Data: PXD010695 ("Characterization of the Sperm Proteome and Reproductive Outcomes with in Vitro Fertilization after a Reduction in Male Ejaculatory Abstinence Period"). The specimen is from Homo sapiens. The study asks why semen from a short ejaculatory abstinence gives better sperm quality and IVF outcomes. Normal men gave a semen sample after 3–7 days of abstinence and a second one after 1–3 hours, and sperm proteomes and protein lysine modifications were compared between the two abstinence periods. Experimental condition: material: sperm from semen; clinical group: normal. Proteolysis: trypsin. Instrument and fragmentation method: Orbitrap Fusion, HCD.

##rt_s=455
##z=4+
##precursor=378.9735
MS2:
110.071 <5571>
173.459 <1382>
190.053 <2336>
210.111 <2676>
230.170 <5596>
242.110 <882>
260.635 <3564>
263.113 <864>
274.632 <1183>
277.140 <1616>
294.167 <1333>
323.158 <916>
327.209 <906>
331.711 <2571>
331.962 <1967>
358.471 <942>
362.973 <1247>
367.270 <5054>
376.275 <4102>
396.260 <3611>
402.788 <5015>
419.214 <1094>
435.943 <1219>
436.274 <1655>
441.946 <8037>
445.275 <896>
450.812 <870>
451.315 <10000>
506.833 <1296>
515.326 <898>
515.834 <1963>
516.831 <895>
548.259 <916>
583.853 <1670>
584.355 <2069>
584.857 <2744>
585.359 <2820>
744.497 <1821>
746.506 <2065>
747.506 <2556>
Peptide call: (+42.01)-M(+15.99)HREPAK(+229.16)K(+229.16) (0.99)
Modifications: acetylation on the N-terminus, oxidation on M1, a TMT 6/10/11-plex tag on K7 and a TMT 6/10/11-plex tag on K8
Backbone bonds with an ion: 7 of 7
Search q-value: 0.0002
Protein match: ADP/ATP translocase 4 (SLC25A31, Q9H0C2)
Protein positions: 1-8
Protein's organism: Homo sapiens
Observed mass: 1511.865 Da
Order not fixed by the main ion series: none
Annotation: 451.315 (y4^2) | 441.946 (y7^3) | 230.170 (tag ion) | 110.071 (imm. H) | 367.270 (y2^2) | 402.788 (y3^2) | 376.275 (y1) | 396.260 (y6^3) | 331.711 (y7^4) | 190.053 (b1) | 331.962 (y7^4 iso1) | 515.834 (y5^2) | 294.167 (int HR) | 506.833 (y5-18^2) | 362.973 (precursor-64^4) | 419.214 (b3-64) | 548.259 (b4-64) | 242.110 (b3^2) | 263.113 (b2-64)